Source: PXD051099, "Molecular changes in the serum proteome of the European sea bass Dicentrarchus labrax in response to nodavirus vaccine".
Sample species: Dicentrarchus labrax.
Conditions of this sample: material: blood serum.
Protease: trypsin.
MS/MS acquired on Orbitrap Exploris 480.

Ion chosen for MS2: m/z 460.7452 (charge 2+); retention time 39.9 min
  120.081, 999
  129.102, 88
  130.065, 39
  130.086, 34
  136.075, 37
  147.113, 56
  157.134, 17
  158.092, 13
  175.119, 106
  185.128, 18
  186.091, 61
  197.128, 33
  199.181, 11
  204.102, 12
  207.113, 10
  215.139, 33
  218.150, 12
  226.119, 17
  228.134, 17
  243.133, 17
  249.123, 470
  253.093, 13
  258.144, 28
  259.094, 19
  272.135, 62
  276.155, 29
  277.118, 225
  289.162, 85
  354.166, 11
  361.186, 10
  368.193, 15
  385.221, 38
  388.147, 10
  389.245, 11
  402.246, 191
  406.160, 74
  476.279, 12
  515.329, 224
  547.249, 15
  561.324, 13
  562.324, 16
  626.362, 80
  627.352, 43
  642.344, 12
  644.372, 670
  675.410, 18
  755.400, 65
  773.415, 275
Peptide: FEEILNR - almost certain, 99%
Chemical formula: C41H65N11O13; Calculated mass: 919.4763 Da; Error: -0.5 ppm; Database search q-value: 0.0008; From protein: creatine kinase (ckmb, A0A8C4FDU7); Location: 312-318; Taxon: Dicentrarchus labrax; Neutral mass: 919.476 Da
Matched peaks: y1 = 175.119, y2 = 289.162, y3 = 402.246, y4 = 515.329, y5 = 644.372, y6 = 773.415, b2 = 277.118, b3 = 406.160, y1-NH3 = 158.092, y2-NH3 = 272.135, y3-NH3 = 385.221, y5-H2O = 626.362, y5-NH3 = 627.352, y6-H2O = 755.400, b3-H2O = 388.147, a2 = 249.123, int(EI-CO) = 215.139, int(LN) = 228.134, int(EI) = 243.133, int(EE) = 259.094, imm(F) = 120.081